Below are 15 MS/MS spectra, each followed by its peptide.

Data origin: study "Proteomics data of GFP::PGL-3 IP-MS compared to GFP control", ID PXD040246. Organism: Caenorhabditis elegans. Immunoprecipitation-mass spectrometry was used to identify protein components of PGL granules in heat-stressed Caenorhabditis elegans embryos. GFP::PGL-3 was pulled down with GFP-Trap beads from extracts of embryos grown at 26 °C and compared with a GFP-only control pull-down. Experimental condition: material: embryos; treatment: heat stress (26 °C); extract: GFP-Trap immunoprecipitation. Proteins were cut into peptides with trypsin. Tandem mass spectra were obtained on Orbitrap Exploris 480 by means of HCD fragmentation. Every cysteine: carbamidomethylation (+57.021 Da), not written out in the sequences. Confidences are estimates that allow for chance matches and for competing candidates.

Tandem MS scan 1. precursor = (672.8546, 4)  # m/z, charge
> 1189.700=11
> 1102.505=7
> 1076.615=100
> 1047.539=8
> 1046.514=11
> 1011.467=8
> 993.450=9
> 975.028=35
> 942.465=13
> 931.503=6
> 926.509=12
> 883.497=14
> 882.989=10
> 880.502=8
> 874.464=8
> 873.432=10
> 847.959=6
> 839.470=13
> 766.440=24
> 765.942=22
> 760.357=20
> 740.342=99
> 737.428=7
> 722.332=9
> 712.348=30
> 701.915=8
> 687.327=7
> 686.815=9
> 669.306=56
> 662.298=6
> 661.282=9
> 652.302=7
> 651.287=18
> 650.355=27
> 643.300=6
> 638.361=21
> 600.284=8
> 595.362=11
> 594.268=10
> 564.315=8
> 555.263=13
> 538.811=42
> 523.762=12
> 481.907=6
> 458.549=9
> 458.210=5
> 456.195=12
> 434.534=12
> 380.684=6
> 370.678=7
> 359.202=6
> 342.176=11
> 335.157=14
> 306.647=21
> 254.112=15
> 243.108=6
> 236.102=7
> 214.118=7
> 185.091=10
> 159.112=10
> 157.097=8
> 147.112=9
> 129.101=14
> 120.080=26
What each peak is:
120.080 imm. F
129.101 y1-H2O+
147.112 y1+
157.097 int. GV
185.091 int. PS
214.118 int. NV
243.108 int. GAN
306.647 b7++
335.157 b8++
342.176 int. GANV
370.678 b9++
456.195 b5+
538.811 y10++
555.263 b6+
594.268 b7-H2O+
595.362 y11++
638.361 y6+
650.355 y19+++
651.287 b8-H2O+
669.306 b8+
701.915 y13++
712.348 a9+
722.332 b9-H2O+
737.428 y14++
740.342 b9+
765.942 y15++
766.440 y15++ isotope
839.470 y16++
874.464 y17-NH3++
880.502 y8+
882.989 y17++
883.497 y17++ isotope
926.509 y18++
975.028 y19++
993.450 b12-H2O+
1011.467 b12+
1076.615 y10+
1189.700 y11+
Interpretation: HGFGGVGGAPSSFGANVIPVNKPSLGHK [0.99]
Modified residues: none
Calculated mass: 2687.3932 Da
Residues the ladder does not order: H1-G5, N16-V17, P19-V20, N21-K22, P23-H27

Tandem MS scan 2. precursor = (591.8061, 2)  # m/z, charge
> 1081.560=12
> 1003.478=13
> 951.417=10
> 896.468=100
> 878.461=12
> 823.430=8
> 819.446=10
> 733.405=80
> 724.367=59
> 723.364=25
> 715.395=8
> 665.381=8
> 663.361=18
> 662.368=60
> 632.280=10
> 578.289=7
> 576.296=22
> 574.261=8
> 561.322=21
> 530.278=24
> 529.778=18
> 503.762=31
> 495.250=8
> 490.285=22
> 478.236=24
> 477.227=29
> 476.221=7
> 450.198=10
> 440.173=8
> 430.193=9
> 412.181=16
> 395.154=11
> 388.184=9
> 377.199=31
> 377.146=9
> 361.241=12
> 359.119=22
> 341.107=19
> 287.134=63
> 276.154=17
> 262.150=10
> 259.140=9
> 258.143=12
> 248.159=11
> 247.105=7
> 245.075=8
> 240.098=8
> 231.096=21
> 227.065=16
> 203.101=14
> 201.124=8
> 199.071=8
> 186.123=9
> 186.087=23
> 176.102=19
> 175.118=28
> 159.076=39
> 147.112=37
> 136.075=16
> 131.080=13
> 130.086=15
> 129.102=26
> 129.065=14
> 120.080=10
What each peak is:
129.102 y1-H2O+
130.086 y1-NH3+
131.080 a2+
136.075 imm. Y
147.112 y1+
159.076 b2+
186.087 int. GQ
203.101 int. TE-CO
231.096 int. TE
258.143 y2-H2O+
259.140 a3+
276.154 y2+
287.134 b3+
377.199 y3+
450.198 b4+
490.285 y4+
503.762 y9-H2O++
561.322 y5+
662.368 y6+
715.395 y7-H2O+
733.405 y7+
878.461 y8-H2O+
896.468 y8+
Interpretation: TGQYATALTEK [0.99]
Modified residues: none
Calculated mass: 1181.5928 Da
Residues the ladder does not order: T1-G2

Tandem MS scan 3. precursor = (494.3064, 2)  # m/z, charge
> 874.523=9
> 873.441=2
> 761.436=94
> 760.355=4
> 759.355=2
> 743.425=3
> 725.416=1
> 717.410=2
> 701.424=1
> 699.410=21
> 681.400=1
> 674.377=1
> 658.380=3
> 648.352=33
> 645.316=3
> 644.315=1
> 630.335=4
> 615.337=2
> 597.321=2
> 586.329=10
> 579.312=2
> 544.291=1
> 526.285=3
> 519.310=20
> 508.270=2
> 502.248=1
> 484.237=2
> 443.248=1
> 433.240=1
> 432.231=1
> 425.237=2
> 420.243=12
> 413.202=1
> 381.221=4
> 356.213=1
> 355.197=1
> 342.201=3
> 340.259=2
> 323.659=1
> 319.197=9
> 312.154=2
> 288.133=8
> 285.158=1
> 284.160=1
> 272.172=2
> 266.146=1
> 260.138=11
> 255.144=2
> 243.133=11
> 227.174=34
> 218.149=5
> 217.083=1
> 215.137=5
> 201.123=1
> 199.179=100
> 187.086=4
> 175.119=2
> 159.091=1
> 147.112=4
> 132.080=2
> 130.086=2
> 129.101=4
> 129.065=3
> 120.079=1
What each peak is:
129.101 y1-H2O+
130.086 y1-NH3+
147.112 y1+
199.179 a2+
201.123 y2-NH3+
215.137 int. IE-CO
218.149 y2+
227.174 b2+
243.133 int. IE
319.197 y3+
340.259 b3+
342.201 int. IEV
356.213 int. IIE
381.221 y7++
420.243 y4+
443.248 int. IEVT
519.310 y5+
648.352 y6+
743.425 y7-H2O+
761.436 y7+
874.523 y8+
Interpretation: LIIEVTTAK [0.99]
Modified residues: none
Calculated mass: 986.6012 Da
Residues the ladder does not order: none

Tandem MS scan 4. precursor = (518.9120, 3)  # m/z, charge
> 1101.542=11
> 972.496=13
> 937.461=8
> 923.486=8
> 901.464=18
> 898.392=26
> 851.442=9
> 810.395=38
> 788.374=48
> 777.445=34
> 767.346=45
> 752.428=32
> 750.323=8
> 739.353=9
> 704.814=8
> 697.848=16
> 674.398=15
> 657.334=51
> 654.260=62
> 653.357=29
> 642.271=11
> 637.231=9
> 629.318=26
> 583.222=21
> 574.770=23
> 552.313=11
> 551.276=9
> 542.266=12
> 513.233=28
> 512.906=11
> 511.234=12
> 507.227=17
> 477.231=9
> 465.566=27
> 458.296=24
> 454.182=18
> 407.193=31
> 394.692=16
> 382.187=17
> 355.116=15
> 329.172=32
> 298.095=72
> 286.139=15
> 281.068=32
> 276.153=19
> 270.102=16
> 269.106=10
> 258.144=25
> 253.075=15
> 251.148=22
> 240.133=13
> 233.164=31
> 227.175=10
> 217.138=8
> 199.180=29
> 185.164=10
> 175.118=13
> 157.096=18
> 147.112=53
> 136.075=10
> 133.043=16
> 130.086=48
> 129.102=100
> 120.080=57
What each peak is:
129.102 y1-H2O+
130.086 y1-NH3+
133.043 a1+
147.112 y1+
157.096 int. GV
251.148 int. HL
258.144 y2-H2O+
269.106 int. MH
270.102 a2+
276.153 y2+
286.139 int. GVE
298.095 b2+
329.172 y5++
355.116 b3+
382.187 int. LMH
394.692 y6++
407.193 y3+
454.182 b4+
465.566 y12+++
511.234 int. HLME
512.906 p-H2O+++
513.233 p-NH3+++
542.266 y9-H2O++
551.276 y9++
574.770 b10++
583.222 b5+
629.318 y11++
654.260 b6+
657.334 y5+
697.848 y12++
704.814 b12++
739.353 a7+
767.346 b7+
788.374 y6+
898.392 b8+
901.464 y7+
972.496 y8+
1101.542 y9+
Interpretation: CHGVEALMHLMEK [0.99]
Modified residues: only the fixed ones
Calculated mass: 1553.7153 Da
Residues the ladder does not order: H9-L10

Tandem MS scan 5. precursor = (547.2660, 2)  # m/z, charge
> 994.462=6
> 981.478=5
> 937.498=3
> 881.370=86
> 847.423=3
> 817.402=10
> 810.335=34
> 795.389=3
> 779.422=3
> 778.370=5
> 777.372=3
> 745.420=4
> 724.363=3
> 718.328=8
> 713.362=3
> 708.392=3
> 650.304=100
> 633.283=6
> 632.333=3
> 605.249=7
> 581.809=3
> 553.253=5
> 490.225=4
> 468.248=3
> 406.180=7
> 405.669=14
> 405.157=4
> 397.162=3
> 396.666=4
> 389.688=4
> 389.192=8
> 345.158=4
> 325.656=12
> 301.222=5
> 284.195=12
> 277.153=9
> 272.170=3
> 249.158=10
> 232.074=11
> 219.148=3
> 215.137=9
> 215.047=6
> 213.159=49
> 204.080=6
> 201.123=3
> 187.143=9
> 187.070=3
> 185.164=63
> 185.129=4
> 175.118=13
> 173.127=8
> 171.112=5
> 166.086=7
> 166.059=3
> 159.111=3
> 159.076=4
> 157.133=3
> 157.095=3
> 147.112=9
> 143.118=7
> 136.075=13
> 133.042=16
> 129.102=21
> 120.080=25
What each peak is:
120.080 imm. F
133.042 imm. C(cam)
157.133 int. LA-CO
175.118 y1+
185.129 int. LA
185.164 a2+
204.080 int. AC-CO
213.159 b2+
232.074 int. AC
284.195 b3+
325.656 y5++
345.158 int. LAC
405.157 int. CPF
405.669 y6++
553.253 y4+
633.283 y5-NH3+
650.304 y5+
810.335 y6+
881.370 y7+
994.462 y8+
Interpretation: VLACPFCAR [0.99]
Modified residues: only the fixed ones
Calculated mass: 1092.5209 Da
Residues the ladder does not order: F6-A8

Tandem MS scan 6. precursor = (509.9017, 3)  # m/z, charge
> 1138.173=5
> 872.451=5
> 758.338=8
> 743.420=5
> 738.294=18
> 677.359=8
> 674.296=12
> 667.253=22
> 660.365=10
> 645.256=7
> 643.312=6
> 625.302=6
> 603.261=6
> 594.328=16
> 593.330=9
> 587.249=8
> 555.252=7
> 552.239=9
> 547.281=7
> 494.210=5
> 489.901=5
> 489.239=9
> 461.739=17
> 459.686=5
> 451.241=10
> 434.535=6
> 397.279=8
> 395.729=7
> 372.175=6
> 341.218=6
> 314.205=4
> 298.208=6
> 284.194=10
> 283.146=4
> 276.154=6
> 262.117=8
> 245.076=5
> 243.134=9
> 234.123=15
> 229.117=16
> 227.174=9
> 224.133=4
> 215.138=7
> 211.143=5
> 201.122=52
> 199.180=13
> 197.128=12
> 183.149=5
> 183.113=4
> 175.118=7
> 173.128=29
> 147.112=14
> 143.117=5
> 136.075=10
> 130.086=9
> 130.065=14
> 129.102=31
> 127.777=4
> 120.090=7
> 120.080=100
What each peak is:
120.080 imm. F
129.102 y1-H2O+
130.086 y1-NH3+
147.112 y1+
173.128 a2+
183.113 b2-H2O+
201.122 b2+
276.154 y2+
314.205 b3+
372.175 int. LEE
603.261 y5-CH4SO+
667.253 y5+
674.296 y6-CH4SO+
738.294 y6+
Interpretation: SLLEEAFADEM[Oxidation]EK [0.99]
Modified residues: oxidation on M11
Calculated mass: 1526.6810 Da
Residues the ladder does not order: S1-L2, E4-F7, D9-M11

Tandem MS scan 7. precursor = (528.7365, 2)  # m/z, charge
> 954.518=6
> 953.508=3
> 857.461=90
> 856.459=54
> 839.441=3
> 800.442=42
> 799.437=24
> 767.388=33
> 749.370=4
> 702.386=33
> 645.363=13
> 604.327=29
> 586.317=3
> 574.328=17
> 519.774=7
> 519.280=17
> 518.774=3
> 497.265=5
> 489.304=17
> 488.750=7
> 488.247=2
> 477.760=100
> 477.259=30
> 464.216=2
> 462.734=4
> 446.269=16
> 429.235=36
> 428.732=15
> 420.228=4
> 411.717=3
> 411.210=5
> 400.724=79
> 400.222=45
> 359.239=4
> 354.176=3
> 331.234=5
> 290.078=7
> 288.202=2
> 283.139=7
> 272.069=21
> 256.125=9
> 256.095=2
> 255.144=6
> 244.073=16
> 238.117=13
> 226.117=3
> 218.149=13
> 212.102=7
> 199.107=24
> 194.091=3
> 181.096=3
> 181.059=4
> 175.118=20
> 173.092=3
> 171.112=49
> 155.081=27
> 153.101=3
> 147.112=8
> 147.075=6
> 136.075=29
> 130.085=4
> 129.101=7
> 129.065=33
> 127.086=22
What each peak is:
129.101 y1-H2O+
130.085 y1-NH3+
136.075 imm. Y
147.112 y1+
218.149 y2+
272.069 b2-H2O+
290.078 b2+
331.234 y3+
464.216 y8++
489.304 y5+
586.317 y6-H2O+
604.327 y6+
749.370 y7-H2O+
767.388 y7+
Interpretation: ECYDGTLAK [0.99]
Modified residues: only the fixed ones
Calculated mass: 1055.4594 Da
Residues the ladder does not order: G5-T6

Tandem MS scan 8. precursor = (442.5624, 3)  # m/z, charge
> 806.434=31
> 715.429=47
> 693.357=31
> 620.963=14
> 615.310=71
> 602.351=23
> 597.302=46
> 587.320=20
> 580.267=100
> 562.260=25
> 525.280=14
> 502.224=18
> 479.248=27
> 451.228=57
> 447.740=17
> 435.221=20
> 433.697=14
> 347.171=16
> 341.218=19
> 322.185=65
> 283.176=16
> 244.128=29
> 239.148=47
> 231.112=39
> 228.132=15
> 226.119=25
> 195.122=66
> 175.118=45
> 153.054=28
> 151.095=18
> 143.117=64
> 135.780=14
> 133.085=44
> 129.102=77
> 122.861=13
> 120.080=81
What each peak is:
120.080 imm. F
175.118 y1+
226.119 y3++
244.128 int. DK
322.185 y2+
451.228 y3+
502.224 b4-H2O+
525.280 y8++
562.260 y4-H2O+
580.267 y4+
615.310 b5-H2O+
693.357 y5+
806.434 y6+
Interpretation: EFDKLLEEFR [0.99]
Modified residues: none
Calculated mass: 1324.6663 Da
Residues the ladder does not order: E1-F2, D3-K4

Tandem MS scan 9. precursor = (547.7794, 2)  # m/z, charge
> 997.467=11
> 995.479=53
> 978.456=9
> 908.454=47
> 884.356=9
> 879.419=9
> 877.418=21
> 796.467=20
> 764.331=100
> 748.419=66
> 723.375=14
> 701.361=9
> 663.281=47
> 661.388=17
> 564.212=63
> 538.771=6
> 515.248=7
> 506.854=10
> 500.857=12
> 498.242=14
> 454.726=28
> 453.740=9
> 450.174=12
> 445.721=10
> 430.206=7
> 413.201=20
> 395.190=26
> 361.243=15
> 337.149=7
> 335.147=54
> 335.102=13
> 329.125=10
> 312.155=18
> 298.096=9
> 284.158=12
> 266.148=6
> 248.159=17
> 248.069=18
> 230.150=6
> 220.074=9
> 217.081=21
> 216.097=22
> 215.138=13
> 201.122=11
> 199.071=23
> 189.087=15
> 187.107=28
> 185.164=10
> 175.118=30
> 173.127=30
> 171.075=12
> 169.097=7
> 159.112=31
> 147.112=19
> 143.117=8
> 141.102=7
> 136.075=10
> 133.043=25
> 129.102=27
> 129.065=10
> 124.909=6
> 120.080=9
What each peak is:
129.102 y1-H2O+
133.043 imm. C(cam)
147.112 y1+
159.112 a2+
169.097 b2-H2O+
187.107 b2+
230.150 y2-H2O+
248.159 y2+
329.125 b3-H2O+
335.102 int. SCS
361.243 y3+
445.721 y8-H2O++
454.726 y8++
498.242 y9++
538.771 p-H2O++
661.388 y6+
748.419 y7+
908.454 y8+
978.456 y9-NH3+
995.479 y9+
Interpretation: VSCSSNVLTK [0.99]
Modified residues: only the fixed ones
Calculated mass: 1093.5438 Da
Residues the ladder does not order: S5-V7

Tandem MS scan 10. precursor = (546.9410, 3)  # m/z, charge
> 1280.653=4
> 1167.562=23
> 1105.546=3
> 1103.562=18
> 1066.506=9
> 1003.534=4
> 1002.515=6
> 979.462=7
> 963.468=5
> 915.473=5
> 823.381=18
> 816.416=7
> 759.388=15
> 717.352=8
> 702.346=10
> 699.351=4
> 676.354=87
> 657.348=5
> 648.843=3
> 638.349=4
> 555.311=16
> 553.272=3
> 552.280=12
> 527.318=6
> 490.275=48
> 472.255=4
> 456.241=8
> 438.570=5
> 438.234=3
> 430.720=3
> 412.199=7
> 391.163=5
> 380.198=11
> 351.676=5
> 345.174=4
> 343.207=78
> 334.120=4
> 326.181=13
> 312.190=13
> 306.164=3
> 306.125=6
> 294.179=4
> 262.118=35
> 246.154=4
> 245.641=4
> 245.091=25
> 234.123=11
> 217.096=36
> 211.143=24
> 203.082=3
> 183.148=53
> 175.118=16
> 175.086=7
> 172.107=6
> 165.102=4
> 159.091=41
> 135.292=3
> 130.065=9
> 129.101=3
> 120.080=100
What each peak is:
120.080 imm. F
159.091 imm. W
172.107 y3++
175.118 y1+
183.148 int. PI-CO
211.143 int. PI
234.123 a2+
245.091 b2-NH3+
245.641 y4++
246.154 y2+
262.118 b2+
294.179 int. PIT-H2O
306.125 int. M[Oxidation]W-CO
312.190 int. PIT
326.181 y3-NH3+
334.120 int. M[Oxidation]W
343.207 y3+
345.174 int. TSGV
380.198 y6-CH4SO++
391.163 int. SGVM[Oxidation]
412.199 y6++
456.241 int. PITSG
472.255 b4+
490.275 y4+
555.311 int. PITSGV
676.354 y5+
699.351 b7-H2O+
717.352 b7+
759.388 y6-CH4SO+
816.416 b8+
823.381 y6+
963.468 b9+
979.462 y8+
1002.515 y9-CH4SO+
1066.506 y9+
1103.562 y10-CH4SO+
1167.562 y10+
1280.653 y11+
Interpretation: FNPITSGVM[Oxidation]WFPAR [0.99]
Modified residues: oxidation on M9
Calculated mass: 1637.8024 Da
Residues the ladder does not order: F1-N2

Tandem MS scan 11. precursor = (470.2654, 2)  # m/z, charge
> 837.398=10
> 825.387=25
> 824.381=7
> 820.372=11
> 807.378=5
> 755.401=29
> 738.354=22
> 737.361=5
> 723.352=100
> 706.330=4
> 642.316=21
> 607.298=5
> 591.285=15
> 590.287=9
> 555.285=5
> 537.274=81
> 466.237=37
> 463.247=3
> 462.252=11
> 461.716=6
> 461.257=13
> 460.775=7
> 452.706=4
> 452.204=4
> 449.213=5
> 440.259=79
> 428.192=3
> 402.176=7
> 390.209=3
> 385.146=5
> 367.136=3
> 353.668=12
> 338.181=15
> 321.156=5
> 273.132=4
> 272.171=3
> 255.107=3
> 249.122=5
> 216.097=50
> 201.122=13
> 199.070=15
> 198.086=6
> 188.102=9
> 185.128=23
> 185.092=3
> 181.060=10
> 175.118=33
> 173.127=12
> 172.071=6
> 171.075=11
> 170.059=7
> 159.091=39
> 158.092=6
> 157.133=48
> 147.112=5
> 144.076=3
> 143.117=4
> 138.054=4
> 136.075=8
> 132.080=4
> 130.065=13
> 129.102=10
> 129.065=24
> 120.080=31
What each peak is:
157.133 a2+
158.092 y1-NH3+
175.118 y1+
185.128 b2+
272.171 y2+
440.259 y4+
461.257 p-H2O++
537.274 y5-H2O+
555.285 y5+
642.316 y6+
755.401 y7+
Interpretation: AIISDPAPR [0.99]
Modified residues: none
Calculated mass: 938.5185 Da
Residues the ladder does not order: A1-I2, P6-A7

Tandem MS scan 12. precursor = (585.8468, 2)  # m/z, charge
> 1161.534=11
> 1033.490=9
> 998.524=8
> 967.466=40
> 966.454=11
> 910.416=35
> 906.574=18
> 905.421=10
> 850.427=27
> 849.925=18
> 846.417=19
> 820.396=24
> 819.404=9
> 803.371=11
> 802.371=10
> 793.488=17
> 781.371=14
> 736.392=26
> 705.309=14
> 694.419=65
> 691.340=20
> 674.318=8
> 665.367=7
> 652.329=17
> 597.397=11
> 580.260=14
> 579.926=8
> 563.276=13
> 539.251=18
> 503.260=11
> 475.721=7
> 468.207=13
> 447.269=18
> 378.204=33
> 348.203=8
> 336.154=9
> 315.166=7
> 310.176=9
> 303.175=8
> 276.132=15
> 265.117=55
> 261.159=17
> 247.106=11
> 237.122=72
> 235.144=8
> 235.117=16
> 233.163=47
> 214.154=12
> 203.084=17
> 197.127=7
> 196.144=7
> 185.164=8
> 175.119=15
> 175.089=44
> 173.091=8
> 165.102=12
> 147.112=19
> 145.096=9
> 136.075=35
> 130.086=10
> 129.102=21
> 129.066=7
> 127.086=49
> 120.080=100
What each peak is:
129.102 y1-H2O+
130.086 y1-NH3+
136.075 imm. Y
147.112 y1+
237.122 a2+
247.106 b2-H2O+
265.117 b2+
348.203 int. PHI
378.204 b3+
447.269 int. LVPH
694.419 y6+
793.488 y7+
906.574 y8+
Interpretation: TYLVPHIVTK [0.90]
Modified residues: none
Calculated mass: 1169.6808 Da
Residues the ladder does not order: T1-Y2, P5-T9

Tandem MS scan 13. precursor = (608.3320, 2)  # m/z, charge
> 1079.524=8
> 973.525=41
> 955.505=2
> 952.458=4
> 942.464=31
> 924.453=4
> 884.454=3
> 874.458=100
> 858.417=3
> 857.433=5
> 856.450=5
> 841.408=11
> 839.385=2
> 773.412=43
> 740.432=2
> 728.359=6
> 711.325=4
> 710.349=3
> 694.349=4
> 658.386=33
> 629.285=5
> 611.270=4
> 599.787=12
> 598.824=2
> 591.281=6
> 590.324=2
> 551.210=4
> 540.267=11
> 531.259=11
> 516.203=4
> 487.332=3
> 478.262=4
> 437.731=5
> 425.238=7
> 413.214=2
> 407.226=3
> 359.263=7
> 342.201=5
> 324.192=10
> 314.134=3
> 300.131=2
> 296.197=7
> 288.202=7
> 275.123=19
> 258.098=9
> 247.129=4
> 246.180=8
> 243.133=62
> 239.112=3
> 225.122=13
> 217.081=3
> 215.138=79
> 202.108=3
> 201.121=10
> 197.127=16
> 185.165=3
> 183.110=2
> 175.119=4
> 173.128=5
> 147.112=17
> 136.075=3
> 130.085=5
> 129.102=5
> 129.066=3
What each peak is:
129.102 y1-H2O+
130.085 y1-NH3+
147.112 y1+
173.128 int. VT-CO
183.110 int. VT-H2O
201.121 int. VT
215.138 a2+
217.081 int. TD
225.122 b2-H2O+
243.133 b2+
246.180 y2+
300.131 int. GNQ
324.192 b3-H2O+
342.201 b3+
359.263 y3+
413.214 int. GNQL
425.238 b4-H2O+
437.731 y8++
478.262 y9-H2O++
540.267 b5-H2O+
658.386 y6+
711.325 b7-H2O+
773.412 y7+
839.385 b8-H2O+
856.450 y8-H2O+
857.433 y8-NH3+
874.458 y8+
973.525 y9+
Interpretation: ELVTDGNQLVK [0.99]
Modified residues: none
Calculated mass: 1214.6507 Da
Residues the ladder does not order: E1-L2, G6-Q8

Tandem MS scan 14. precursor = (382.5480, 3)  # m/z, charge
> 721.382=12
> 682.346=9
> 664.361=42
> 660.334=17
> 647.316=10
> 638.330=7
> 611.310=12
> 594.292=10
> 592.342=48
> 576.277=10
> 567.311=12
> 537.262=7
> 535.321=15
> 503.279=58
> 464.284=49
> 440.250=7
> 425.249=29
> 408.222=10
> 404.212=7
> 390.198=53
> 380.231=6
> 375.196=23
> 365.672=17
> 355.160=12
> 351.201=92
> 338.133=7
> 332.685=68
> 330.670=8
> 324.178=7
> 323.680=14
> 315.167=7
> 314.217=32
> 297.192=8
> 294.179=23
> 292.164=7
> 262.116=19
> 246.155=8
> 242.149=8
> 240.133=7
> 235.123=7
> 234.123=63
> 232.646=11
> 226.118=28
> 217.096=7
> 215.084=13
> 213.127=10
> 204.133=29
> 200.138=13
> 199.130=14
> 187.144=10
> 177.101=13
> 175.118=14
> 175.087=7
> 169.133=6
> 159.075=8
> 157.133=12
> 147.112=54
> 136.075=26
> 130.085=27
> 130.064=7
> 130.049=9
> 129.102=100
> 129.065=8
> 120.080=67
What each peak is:
120.080 imm. F
129.102 y1-H2O+
130.085 y1-NH3+
147.112 y1+
200.138 b2+
213.127 b4++
232.646 y4++
242.149 int. GAI
294.179 y2+
297.192 b3+
351.201 y3+
355.160 int. PQE
408.222 b4-NH3+
425.249 b4+
464.284 y4+
535.321 y5+
537.262 b5-NH3+
592.342 y6+
611.310 b6+
682.346 b7+
721.382 y7+
Interpretation: KAPQEGAIGFK [0.99]
Modified residues: none
Calculated mass: 1144.6241 Da
Residues the ladder does not order: K1-A2

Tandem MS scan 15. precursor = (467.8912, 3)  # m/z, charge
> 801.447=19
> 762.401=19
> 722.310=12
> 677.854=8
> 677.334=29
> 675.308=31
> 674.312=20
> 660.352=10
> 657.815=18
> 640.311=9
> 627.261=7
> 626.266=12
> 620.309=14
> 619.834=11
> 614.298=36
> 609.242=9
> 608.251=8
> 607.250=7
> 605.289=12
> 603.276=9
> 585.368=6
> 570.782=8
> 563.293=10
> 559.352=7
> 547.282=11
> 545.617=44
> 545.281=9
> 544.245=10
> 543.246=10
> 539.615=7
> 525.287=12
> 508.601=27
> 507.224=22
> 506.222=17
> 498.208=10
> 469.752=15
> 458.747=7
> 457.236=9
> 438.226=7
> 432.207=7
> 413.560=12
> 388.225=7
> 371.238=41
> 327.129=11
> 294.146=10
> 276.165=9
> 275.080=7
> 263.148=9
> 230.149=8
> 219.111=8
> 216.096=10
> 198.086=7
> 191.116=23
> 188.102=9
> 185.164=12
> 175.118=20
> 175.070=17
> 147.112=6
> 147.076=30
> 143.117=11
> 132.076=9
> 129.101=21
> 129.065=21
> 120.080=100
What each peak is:
147.076 a2+
175.070 b2+
175.118 y1+
371.238 y3+
469.752 y8++
570.782 y10++
585.368 y5+
605.289 y11-H2O++
614.298 y11++
657.815 y12++
801.447 y7+
Interpretation: SSSSDHSETIPVR [0.99]
Modified residues: none
Calculated mass: 1400.6532 Da
Residues the ladder does not order: S4-D5, S7-E8, T9-I10, P11-V12